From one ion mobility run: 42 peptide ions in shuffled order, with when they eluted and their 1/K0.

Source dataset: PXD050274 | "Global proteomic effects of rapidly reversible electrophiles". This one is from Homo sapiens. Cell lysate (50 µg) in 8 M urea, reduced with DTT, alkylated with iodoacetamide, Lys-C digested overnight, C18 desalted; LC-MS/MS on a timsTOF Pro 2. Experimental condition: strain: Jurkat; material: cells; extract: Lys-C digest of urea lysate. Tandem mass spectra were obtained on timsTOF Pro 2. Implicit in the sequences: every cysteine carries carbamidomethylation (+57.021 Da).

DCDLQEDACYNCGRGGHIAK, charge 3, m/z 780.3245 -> 1/K0 0.900, RT 21.2 min
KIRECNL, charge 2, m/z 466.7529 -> 1/K0 0.760, RT 16.2 min
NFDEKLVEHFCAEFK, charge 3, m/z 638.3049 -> 1/K0 0.874, RT 37.2 min
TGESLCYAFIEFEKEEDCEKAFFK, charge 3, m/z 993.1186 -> 1/K0 1.124, RT 44.1 min
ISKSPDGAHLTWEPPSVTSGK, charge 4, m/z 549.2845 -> 1/K0 0.851, RT 28.5 min
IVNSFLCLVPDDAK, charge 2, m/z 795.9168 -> 1/K0 1.010, RT 42.5 min
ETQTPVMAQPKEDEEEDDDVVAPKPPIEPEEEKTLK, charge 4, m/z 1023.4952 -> 1/K0 1.084, RT 29.5 min
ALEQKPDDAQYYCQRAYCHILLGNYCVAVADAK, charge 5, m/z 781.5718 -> 1/K0 0.988, RT 35.3 min
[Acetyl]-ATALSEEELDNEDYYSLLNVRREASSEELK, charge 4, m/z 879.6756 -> 1/K0 1.005, RT 41.5 min
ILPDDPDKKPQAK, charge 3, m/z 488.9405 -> 1/K0 0.777, RT 16.8 min
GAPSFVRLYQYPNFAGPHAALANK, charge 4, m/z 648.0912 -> 1/K0 0.912, RT 36.1 min
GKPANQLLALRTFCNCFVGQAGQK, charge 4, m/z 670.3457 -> 1/K0 0.869, RT 36.7 min
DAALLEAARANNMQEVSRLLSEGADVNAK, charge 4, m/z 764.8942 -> 1/K0 0.953, RT 42.6 min
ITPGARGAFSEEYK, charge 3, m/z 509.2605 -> 1/K0 0.752, RT 23.3 min
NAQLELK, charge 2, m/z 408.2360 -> 1/K0 0.748, RT 22.2 min
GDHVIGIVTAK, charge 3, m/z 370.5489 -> 1/K0 0.715, RT 24.4 min
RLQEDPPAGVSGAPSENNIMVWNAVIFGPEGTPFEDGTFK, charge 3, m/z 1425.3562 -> 1/K0 1.177, RT 49.7 min
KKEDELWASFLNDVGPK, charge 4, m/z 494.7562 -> 1/K0 0.784, RT 40.5 min
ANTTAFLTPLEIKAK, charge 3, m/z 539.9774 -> 1/K0 0.808, RT 35.5 min
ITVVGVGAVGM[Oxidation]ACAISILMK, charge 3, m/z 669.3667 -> 1/K0 0.935, RT 46.6 min
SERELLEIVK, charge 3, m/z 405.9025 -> 1/K0 0.736, RT 30.5 min
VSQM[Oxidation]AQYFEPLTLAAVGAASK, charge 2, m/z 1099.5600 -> 1/K0 1.229, RT 43.2 min
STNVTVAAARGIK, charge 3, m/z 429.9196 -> 1/K0 0.752, RT 21.5 min
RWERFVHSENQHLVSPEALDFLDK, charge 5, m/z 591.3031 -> 1/K0 0.852, RT 35.4 min
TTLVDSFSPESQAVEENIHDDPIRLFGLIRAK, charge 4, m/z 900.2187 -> 1/K0 1.015, RT 46.5 min
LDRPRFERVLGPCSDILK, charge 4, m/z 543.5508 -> 1/K0 0.824, RT 31.4 min
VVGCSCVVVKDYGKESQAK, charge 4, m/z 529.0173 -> 1/K0 0.783, RT 21.5 min
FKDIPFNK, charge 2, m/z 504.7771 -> 1/K0 0.822, RT 18.8 min
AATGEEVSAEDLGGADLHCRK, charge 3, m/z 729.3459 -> 1/K0 0.880, RT 24.2 min
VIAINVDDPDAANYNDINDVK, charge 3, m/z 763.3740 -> 1/K0 0.948, RT 35.5 min
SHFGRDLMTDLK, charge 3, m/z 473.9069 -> 1/K0 0.712, RT 27.3 min
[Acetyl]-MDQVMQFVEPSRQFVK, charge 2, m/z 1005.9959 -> 1/K0 1.149, RT 46.8 min
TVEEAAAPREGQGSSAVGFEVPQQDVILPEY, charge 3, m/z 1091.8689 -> 1/K0 1.035, RT 41.8 min
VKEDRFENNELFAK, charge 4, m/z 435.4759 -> 1/K0 0.721, RT 25.4 min
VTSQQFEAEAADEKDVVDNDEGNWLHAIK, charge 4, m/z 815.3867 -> 1/K0 1.022, RT 37.5 min
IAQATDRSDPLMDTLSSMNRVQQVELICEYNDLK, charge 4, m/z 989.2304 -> 1/K0 0.950, RT 44.6 min
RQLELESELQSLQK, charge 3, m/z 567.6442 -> 1/K0 0.816, RT 33.7 min
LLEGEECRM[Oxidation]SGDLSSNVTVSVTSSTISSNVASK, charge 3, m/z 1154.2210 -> 1/K0 1.145, RT 32.9 min
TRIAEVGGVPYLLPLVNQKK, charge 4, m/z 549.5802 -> 1/K0 0.854, RT 38.1 min
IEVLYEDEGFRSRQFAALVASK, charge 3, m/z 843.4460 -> 1/K0 1.003, RT 37.2 min
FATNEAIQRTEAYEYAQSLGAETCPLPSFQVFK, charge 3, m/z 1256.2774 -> 1/K0 1.107, RT 44.7 min
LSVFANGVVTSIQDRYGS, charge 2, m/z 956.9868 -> 1/K0 1.104, RT 40.2 min